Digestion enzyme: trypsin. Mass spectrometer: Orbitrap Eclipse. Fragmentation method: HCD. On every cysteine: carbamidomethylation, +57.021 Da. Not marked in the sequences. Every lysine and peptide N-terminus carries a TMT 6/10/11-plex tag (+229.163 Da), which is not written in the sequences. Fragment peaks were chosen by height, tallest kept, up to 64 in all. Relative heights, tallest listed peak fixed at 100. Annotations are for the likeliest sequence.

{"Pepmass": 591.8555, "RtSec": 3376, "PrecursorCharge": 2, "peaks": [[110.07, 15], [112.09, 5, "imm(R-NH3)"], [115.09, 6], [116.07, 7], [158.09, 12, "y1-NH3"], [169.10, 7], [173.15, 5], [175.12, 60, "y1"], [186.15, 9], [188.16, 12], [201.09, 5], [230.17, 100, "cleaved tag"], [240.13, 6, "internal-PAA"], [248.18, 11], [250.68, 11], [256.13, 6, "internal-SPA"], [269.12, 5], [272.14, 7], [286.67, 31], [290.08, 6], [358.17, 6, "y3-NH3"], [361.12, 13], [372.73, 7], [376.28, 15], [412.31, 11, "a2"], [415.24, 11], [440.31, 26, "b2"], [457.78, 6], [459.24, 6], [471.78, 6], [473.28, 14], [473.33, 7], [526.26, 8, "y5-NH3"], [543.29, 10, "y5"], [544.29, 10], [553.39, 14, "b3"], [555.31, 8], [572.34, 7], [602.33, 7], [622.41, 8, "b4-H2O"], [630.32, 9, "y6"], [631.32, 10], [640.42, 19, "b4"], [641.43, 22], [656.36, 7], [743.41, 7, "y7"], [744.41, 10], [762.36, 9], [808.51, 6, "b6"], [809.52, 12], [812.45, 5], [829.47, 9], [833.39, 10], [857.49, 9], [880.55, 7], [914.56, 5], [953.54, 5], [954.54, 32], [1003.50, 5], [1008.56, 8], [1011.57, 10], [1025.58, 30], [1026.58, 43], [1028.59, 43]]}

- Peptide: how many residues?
  Residue count: 9.

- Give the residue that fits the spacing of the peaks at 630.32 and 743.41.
  Measured gap 113.09 versus residue mass 113.08: a match to leucine or isoleucine (L/I).

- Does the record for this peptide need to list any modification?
  Modifications to report: none.

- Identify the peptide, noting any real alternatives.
  1) PLISPAAER (0.99)

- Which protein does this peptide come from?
  Electrogenic sodium bicarbonate cotransporter 1 (Slc4a4, O88343), residues 83 to 91.

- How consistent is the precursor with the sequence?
  Error -0.6 ppm vs. calculated m/z 591.8558.